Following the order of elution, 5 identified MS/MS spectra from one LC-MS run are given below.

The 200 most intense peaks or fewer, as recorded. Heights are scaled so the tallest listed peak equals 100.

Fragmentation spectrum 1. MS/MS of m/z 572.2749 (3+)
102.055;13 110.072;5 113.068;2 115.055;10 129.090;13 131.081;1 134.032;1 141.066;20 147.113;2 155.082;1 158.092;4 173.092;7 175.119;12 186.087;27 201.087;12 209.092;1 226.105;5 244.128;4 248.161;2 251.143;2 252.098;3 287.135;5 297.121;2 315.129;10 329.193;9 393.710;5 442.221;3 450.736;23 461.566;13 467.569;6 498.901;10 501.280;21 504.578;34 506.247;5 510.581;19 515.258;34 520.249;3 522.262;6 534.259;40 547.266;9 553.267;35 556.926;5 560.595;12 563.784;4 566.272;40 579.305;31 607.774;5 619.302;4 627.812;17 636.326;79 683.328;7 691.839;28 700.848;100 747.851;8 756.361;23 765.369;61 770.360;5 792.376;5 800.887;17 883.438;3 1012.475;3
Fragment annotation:
175.119 y1 +R
501.280 y5
251.143 y5++
329.193 y6++ +R
450.736 y8++ +NE
515.258 y9++ +E
579.305 y10++ +K
636.326 y11++ +N
700.848 y12++ +E
765.369 y13++ +E
510.581 y13+++
800.887 y14++ +A
534.259 y14+++
553.267 y15+++ +G
186.087 b3 +GGA
315.129 b4 +E
607.774 b11++
883.438 y8-NH3
442.221 y8-NH3++
1012.475 y9-NH3
506.247 y9-H2O++
627.812 y11-NH3++
691.839 y12-H2O++
756.361 y13-H2O++
792.376 y14-NH3++
297.121 b4-H2O
158.092 a3
287.135 a4
566.272 parent-H2O+++
173.092 int. AE-CO
201.087 int. AE
102.055 imm E
Interpretation: GGAEENKENERPAGTR
Confidence: 99%
Order not fixed by the main ion series: N9-E10, P12-T15

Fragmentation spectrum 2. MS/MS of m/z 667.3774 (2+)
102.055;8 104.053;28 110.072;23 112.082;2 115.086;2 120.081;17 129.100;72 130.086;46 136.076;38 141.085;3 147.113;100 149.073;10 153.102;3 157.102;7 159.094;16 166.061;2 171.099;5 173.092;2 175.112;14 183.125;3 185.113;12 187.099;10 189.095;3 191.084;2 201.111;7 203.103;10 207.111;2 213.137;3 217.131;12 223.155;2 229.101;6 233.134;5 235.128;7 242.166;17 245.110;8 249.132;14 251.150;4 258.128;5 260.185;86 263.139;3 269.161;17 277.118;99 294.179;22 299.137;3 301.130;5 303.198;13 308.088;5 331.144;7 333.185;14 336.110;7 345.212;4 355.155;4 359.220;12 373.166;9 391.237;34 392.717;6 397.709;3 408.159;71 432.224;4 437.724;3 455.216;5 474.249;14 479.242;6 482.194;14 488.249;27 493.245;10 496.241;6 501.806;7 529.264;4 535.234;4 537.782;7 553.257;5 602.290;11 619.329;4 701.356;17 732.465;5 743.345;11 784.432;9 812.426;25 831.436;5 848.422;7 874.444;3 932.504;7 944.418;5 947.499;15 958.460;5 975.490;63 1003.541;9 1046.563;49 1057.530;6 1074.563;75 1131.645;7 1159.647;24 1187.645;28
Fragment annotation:
147.113 y1 +K
732.465 y6
501.806 y8++ +NR
1131.645 y9 +E
203.103 b2 +TT
602.290 b5 +ENR
812.426 b7 +PI
975.490 b8 +Y
488.249 b8++
1074.563 b9 +V
537.782 b9++
1187.645 b10 +L
130.086 y1-NH3
397.709 b7-H2O++
958.460 b8-NH3
479.242 b8-H2O++
1057.530 b9-NH3
784.432 a7
947.499 a8
1046.563 a9
1159.647 a10
102.055 imm E
136.076 imm Y
Interpretation: TTENRPIYVLK
Confidence: 98%
Order not fixed by the main ion series: N4-R5, P6-I7

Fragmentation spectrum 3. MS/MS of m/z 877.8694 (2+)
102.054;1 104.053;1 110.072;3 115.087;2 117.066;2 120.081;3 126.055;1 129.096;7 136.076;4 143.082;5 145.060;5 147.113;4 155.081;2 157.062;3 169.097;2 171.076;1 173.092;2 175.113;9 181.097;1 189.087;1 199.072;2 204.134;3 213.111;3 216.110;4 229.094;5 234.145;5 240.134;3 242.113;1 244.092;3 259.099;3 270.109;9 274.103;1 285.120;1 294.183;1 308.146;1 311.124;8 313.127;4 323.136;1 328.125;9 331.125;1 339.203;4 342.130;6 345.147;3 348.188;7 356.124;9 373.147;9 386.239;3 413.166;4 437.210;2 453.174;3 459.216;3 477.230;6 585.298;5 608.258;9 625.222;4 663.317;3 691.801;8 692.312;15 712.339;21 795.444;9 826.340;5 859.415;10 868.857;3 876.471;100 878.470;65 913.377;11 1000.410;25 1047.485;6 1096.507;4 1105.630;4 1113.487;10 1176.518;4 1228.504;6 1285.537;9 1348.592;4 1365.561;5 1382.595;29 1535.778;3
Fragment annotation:
147.113 y1 +K
234.145 y2 +S
348.188 y3 +N
477.230 y4 +E
826.340 y7 +SMM
913.377 y8 +S
1000.410 y9 +S
1113.487 y10 +I
1285.537 y12 +GD
1382.595 y13 +P
691.801 y13++
145.060 b2 +SG
373.147 b4 +NN
459.216 y4-H2O
1365.561 y13-NH3
356.124 b4-NH3
453.174 b5-NH3
625.222 b7-NH3
117.066 a2
868.857 parent-H2O++
155.081 int. PG
229.094 int. NN
244.092 int. EN
270.109 int. PGD
331.125 int. ENS
102.054 imm E
104.053 imm M
Interpretation: SGNNPGDISSSMMENSK
Confidence: 99%
Order not fixed by the main ion series: S1-G2, G6-D7, S11-M13

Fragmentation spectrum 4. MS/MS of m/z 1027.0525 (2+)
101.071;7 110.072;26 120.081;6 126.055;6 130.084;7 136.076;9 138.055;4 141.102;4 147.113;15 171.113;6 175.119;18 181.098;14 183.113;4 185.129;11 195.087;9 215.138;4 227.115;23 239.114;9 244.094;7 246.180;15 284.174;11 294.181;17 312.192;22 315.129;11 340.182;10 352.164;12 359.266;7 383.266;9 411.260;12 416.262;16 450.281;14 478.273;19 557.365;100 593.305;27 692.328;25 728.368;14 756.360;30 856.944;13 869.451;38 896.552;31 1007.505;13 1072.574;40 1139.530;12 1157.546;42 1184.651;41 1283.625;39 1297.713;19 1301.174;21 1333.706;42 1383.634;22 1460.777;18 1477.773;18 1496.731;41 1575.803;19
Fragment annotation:
147.113 y1 +K
246.180 y2 +V
359.266 y3 +L
557.365 y5 +PT
896.552 y8 +PEL
1184.651 y11 +SSN
1297.713 y12 +I
1460.777 y13 +Y
1575.803 y14 +D
856.944 y15++ +H
171.113 b2 +LG
478.273 b5 +LGH
593.305 b6 +D
756.360 b7 +Y
869.451 b8 +I
1157.546 b11 +SSN
1383.634 b13 +PE
692.328 b13++
1496.731 b14 +L
130.084 y1-NH3
1139.530 b11-H2O
450.281 a5
728.368 a7
195.087 int. GH
215.138 int. TL
294.181 int. LPT-H2O
312.192 int. LPT
411.260 int. PTLV
110.072 imm H
136.076 imm Y
Interpretation: LGLGHDYISSNPELPTLVK
Confidence: 99%
Order not fixed by the main ion series: L1-G2, L3-G4, S9-N11, P12-E13, P15-T16

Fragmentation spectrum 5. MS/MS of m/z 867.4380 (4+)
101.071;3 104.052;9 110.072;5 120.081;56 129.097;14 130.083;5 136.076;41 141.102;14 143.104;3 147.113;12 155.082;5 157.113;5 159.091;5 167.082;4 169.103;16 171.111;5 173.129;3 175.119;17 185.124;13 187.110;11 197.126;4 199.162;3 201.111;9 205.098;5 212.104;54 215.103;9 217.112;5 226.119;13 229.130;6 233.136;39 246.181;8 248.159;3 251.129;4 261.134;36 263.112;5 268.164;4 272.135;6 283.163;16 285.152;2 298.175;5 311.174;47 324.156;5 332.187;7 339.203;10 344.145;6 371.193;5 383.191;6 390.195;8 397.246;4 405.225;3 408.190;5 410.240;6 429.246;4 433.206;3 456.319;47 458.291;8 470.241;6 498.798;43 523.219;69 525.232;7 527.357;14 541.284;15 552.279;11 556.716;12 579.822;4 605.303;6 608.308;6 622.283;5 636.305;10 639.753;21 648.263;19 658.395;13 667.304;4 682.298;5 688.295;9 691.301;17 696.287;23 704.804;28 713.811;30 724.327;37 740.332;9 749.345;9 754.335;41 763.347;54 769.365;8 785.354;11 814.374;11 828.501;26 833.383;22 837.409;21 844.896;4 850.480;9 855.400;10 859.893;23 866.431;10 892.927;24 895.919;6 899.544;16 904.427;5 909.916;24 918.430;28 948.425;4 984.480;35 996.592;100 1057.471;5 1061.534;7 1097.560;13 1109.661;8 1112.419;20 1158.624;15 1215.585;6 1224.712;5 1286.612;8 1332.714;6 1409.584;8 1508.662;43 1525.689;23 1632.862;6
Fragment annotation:
147.113 y1 +K
246.181 y2 +V
456.319 y4 +PL
527.357 y5 +A
658.395 y6 +M
828.501 y8 +GL
899.544 y9 +A
996.592 y10 +P
498.798 y10++
1224.712 y12 +DL
713.811 b13++
1525.689 b14 +V
763.347 b14++
918.430 b17++ +PNV
1112.419 b10-NH3
556.716 b10-NH3++
648.263 b12-H2O++
1409.584 b13-NH3
704.804 b13-H2O++
1508.662 b14-NH3
754.335 b14-H2O++
859.893 b16-H2O++
909.916 b17-NH3++
101.071 a1
155.082 int. GP
212.104 int. PN
226.119 int. PAG
298.175 int. PSL
311.174 int. VPN
339.203 int. LPAG
397.246 int. PSLV
408.190 int. PYF
410.240 int. VPNV
470.241 int. PAGLM
523.219 int. PYFD
541.284 int. PAGLMA
636.305 int. PYFDL
104.052 imm M
110.072 imm H
120.081 imm F
136.076 imm Y
Interpretation: QGPPHMNHDDPSLVPNVPYFDLPAGLMAPLVK
Confidence: 90%
Order not fixed by the main ion series: Q1-L13, P15-V17, P18-F20, D21-L22, G25-L26, P29-L30

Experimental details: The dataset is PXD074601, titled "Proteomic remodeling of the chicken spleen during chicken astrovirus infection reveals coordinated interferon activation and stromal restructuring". Sample: Gallus gallus. Conditions of this sample: strain: specific-pathogen-free White Leghorn; material: spleen; time: 4 days post-infection. The digesting enzyme was trypsin. Spectra from Q Exactive.